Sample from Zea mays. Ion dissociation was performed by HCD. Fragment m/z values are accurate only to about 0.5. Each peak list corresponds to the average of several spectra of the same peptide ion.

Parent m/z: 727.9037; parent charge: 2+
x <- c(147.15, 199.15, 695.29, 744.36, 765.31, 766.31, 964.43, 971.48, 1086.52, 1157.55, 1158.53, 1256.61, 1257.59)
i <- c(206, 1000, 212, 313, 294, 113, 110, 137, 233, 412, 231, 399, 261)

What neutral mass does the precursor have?
Mass (neutral) 1453.793 Da, computed as (m/z − 1.00728) × 2.

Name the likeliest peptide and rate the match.
VVVADNIHDVVFK
Confidence: firm

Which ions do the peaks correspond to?
147.15 y1; 199.15 b2; 744.36 y6; 971.48 y8; 1086.52 y9; 1157.55 y10; 1158.53 y10 isotope; 1256.61 y11; 1257.59 y11 isotope

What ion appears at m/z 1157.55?
m/z 1157.55 represents y10, namely the last 10 residues (ADNIHDVVFK), charge 1+.

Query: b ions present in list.
b2.

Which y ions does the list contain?
y1, y6, y8, y9, y10 and y11.